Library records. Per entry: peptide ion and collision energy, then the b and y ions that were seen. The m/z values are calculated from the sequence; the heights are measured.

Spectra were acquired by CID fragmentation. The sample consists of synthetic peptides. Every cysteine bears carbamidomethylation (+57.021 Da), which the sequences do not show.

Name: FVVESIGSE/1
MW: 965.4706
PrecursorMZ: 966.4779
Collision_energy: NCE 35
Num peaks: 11
292.114 4 y3+
346.213 10 b3+
405.198 12 y4+
475.255 33 b4+
492.230 48 y5+
562.287 48 b5+
621.273 50 y6+
675.371 100 b6+
720.341 56 y7+
732.393 58 b7+
819.425 65 b8+

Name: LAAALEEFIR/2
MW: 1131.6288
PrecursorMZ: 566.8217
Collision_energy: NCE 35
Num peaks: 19
175.119 9 y1+
185.128 16 b2+
256.166 19 b3+
288.203 17 y2+
327.203 32 b4+
403.724 10 y6++
435.271 27 y3+
439.243 7 y7++
440.287 46 b5+
474.761 41 y8++
510.280 18 y9++
693.357 100 y5+
698.372 14 b7+
806.441 81 y6+
845.440 16 b8+
877.478 39 y7+
948.515 73 y8+
958.524 26 b9+
1019.552 5 y9+

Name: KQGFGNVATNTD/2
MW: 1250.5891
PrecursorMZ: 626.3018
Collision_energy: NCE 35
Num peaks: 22
235.092 11 y2+
257.161 3 b2+
314.182 3 b3+
349.135 6 y3+
366.195 2 b7++
401.714 1 b8++
450.183 19 y4+
452.238 2 b9++
461.251 13 b4+
509.259 11 b10++
518.272 5 b5+
521.220 27 y5+
559.783 100 b11++
632.315 2 b6+
731.383 44 b7+
734.332 4 y7+
791.353 6 y8+
802.421 45 b8+
903.468 30 b9+
938.421 2 y9+
995.443 10 y10+
1017.511 24 b10+

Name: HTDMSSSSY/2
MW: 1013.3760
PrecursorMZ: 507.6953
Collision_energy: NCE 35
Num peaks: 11
182.081 40 y1+
269.113 26 y2+
356.145 12 y3+
417.158 7 b8++
443.177 7 y4+
485.181 10 b4+
530.209 6 y5+
572.213 11 b5+
659.245 16 b6+
746.277 36 b7+
833.309 100 b8+

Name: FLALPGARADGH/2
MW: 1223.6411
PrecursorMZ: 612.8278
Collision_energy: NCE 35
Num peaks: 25
213.098 3 y2+
261.160 15 b2+
332.197 35 b3+
342.165 1 y7++
390.691 15 y8++
399.162 2 y4+
413.750 2 b8++
445.281 7 b4+
447.233 9 y9++
482.752 13 y10++
506.782 2 b10++
535.293 3 b11++
539.294 5 y11++
542.334 12 b5+
555.263 7 y5+
599.355 2 b6+
626.300 2 y6+
670.392 2 b7+
683.322 5 y7+
780.375 100 y8+
826.493 5 b8+
893.459 5 y9+
964.496 9 y10+
1012.557 6 b10+
1069.579 8 b11+

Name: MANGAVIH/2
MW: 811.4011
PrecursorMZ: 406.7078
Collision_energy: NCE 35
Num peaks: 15
156.077 6 y1+
203.085 37 b2+
269.161 5 y2+
305.669 6 y6++
317.128 10 b3+
341.188 2 y7++
368.229 12 y3+
374.149 5 b4+
439.266 7 y4+
445.186 3 b5+
496.288 27 y5+
544.255 1 b6+
610.331 100 y6+
657.339 2 b7+
681.368 29 y7+

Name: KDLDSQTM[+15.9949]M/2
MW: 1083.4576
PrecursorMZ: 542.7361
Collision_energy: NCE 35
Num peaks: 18
244.129 5 b2+
280.140 2 b5++
297.094 47 y2+
344.169 2 b6++
357.213 23 b3+
394.693 6 b7++
398.141 67 y3+
468.211 100 b8++
472.240 54 b4+
526.200 23 y4+
559.272 21 b5+
613.232 36 y5+
687.331 63 b6+
728.259 20 y6+
788.378 66 b7+
841.343 5 y7+
935.414 92 b8+
956.370 1 y8+

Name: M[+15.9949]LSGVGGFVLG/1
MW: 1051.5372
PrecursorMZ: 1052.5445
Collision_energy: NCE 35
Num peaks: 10
504.249 5 b5+
549.303 2 y6+
561.270 2 b6+
618.292 3 b7+
648.372 2 y7+
705.393 8 y8+
765.360 21 b8+
792.425 10 y9+
864.428 66 b9+
977.512 100 b10+

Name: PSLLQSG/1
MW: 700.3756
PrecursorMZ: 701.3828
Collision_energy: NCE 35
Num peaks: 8
291.130 9 y3+
298.176 26 b3+
404.214 7 y4+
411.260 38 b4+
517.298 8 y5+
539.319 100 b5+
604.330 2 y6+
626.351 37 b6+

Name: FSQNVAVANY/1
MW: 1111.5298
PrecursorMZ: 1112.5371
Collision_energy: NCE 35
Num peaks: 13
367.161 1 y3+
466.230 2 y4+
477.209 2 b4+
537.267 5 y5+
576.278 28 b5+
636.335 6 y6+
647.315 32 b6+
746.383 100 b7+
750.378 5 y7+
817.420 75 b8+
878.437 8 y8+
931.463 65 b9+
965.469 12 y9+

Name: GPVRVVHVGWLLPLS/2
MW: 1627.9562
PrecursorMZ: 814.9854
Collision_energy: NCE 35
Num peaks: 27
316.187 16 y3+
373.227 1 b7++
410.251 2 b4+
422.761 2 b8++
429.271 6 y4+
451.272 4 b9++
509.319 2 b5+
542.355 2 y5+
544.312 23 b10++
600.854 65 b11++
608.388 13 b6+
657.396 100 b12++
688.414 2 y12++
705.922 20 b13++
728.434 1 y6+
745.447 15 b7+
762.464 27 b14++
785.456 4 y7+
786.475 10 y14++
844.515 22 b8+
884.524 3 y8+
901.537 5 b9+
1021.583 8 y9+
1087.616 9 b10+
1120.651 2 y10+
1200.700 16 b11+
1313.784 63 b12+

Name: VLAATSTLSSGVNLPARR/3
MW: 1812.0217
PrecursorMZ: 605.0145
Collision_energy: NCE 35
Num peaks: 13
213.160 6 b2+
284.197 3 b3+
355.234 1 b4+
456.282 1 b5+
485.283 2 y9++
528.799 6 y10++
585.341 3 y11++
635.865 5 y12++
679.381 6 y13++
729.905 10 y14++
765.423 15 y15++
800.942 100 y16++
857.484 4 y17++

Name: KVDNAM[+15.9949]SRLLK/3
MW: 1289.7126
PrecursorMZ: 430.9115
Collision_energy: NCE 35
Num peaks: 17
147.113 5 y1+
260.197 1 y2+
343.198 3 b3+
373.281 2 y3+
382.228 2 y6++
417.747 3 y7++
457.241 2 b4+
459.727 3 b8++
474.768 21 y8++
516.269 6 b9++
528.278 3 b5+
529.382 1 y4+
532.282 42 y9++
572.811 37 b10++
581.816 100 y10++
616.414 3 y5+
918.446 1 b8+